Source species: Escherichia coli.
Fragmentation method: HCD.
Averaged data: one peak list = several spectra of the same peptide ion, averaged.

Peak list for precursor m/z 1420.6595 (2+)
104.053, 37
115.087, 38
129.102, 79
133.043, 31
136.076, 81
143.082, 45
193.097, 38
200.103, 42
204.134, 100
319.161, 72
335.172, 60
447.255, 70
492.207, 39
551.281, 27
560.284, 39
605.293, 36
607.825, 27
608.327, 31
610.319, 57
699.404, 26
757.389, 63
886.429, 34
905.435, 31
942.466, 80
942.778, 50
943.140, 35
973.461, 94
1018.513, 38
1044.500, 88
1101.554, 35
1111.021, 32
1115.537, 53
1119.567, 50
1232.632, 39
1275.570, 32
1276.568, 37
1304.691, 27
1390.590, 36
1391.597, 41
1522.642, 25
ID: AAGYELGKDITLAM(ox)DC(cam)AASEFYKDGK [almost certain, 99%]
Monoisotopic mass: 2839.3044 Da | Backbone bonds with an ion: 18 of 25 | Order not shown by the fragments: Y4-E5, G7-D9, L12-M14, G25-K26
Fragment assignments:
imm. M 104.053
a2 115.087
y1-H2O 129.102
imm. C(cam) 133.043
imm. Y 136.076
b2 143.082
b3 200.103
y2 204.134
y3 319.161
y4 447.255
b5 492.207
b6 605.293
y5 610.319
y6 757.389
y7 886.429
b9 905.435
y8 973.461
b10 1018.513
y9 1044.500
b11-H2O 1101.554
y10 1115.537
b11 1119.567
y11 1275.570
y11 M+1 1276.568
y12 1390.590
y12 M+1 1391.597